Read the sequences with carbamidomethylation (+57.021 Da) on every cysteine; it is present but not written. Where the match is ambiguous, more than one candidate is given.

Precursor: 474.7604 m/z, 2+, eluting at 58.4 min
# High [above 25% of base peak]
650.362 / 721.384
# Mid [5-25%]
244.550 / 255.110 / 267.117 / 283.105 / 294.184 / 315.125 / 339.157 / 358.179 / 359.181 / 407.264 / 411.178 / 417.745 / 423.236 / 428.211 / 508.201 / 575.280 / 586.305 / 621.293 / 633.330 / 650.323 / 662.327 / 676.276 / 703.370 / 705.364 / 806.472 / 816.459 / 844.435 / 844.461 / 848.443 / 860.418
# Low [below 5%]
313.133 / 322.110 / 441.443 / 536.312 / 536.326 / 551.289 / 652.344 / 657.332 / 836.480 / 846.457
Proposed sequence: NLANELFK (0.99)
Mods: none; Calculated mass: 947.5076 Da; Mass error: -1.5 ppm; Bond coverage: 6 of 7; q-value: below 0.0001
Assignments:
y2	294.184
y3	407.264
y7++	417.745
y4	536.312
y5-NH3	633.330
y5	650.362
y6-H2O	703.370
y6	721.384
y7-H2O	816.459

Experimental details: Sample species: Flavobacterium johnsoniae. The sample: medium: CYE medium. Proteins were subjected to digestion with trypsin. Data were collected on timsTOF Pro.